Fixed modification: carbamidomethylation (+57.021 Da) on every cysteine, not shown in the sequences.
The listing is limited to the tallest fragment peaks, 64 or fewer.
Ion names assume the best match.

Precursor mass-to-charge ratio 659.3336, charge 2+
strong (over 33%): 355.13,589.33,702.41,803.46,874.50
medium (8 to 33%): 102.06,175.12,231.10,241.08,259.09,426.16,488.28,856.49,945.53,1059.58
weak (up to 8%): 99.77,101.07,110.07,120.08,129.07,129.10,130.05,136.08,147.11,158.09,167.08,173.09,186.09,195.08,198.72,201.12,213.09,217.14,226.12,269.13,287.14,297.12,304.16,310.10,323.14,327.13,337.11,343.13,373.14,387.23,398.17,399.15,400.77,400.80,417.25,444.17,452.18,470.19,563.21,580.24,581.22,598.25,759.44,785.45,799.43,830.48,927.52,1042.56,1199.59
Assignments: 175.12 = y(1)+, 304.16 = y(2)+, 417.25 = y(3)+, 488.28 = y(4)+, 589.33 = y(5)+, 702.41 = y(6)+, 803.46 = y(7)+, 874.50 = y(8)+, 945.53 = y(9)+, 1059.58 = y(10)+, 259.09 = b(2)+, 373.14 = b(3)+, 444.17 = b(4)+, 158.09 = y(1)-NH3+, 287.14 = y(2)-NH3+, 785.45 = y(7)-H2O+, 856.49 = y(8)-H2O+, 927.52 = y(9)-H2O+, 1042.56 = y(10)-NH3+, 241.08 = b(2)-H2O+, 355.13 = b(3)-H2O+, 426.16 = b(4)-H2O+, 598.25 = b(6)-H2O+, 102.06 = a(1)+, 231.10 = a(2)+, 173.09 = AT internal, 186.09 = NA internal, 387.23 = ATLT internal
Top hit: EENAATLTALER - 99%
Modified residues: none
Elemental formula: C54H92N16O22
Calculated mass: 1316.6572 Da
Matched intensity: 85%
Cleavages seen: 10 of 11
Observed mass: 1316.653 Da

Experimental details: The material is from Schistosoma mansoni. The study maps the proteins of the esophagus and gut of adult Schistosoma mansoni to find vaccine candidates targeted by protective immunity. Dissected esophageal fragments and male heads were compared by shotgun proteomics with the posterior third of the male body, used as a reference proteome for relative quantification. Proteins were subjected to digestion with trypsin.